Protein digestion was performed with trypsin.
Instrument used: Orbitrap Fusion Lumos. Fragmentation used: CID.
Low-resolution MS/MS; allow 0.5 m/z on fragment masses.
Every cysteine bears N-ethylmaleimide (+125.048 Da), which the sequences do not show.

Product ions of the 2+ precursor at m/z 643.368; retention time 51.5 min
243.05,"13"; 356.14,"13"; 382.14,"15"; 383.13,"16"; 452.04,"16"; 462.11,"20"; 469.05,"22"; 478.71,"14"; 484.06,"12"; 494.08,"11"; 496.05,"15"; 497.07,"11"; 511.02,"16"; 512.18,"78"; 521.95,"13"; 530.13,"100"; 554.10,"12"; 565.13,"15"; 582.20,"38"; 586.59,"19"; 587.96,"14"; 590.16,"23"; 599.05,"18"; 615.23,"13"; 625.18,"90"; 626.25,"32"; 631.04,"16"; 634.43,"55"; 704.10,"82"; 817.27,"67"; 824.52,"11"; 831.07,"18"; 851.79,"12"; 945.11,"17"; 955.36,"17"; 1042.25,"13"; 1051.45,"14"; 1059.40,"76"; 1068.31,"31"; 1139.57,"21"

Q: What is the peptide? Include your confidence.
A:
  IINQINQMIAK, near certain

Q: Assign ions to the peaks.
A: 462.11 [y4], 590.16 [y5], 704.10 [y6], 817.27 [y7], 1059.40 [y9], 530.13 [y9++], 586.59 [y10++], 469.05 [b4], 582.20 [b5], 955.36 [b8], 1068.31 [b9], 1139.57 [b10], 452.04 [b4-NH3], 565.13 [b5-NH3], 1051.45 [b9-NH3], 634.43 [parent-H2O++]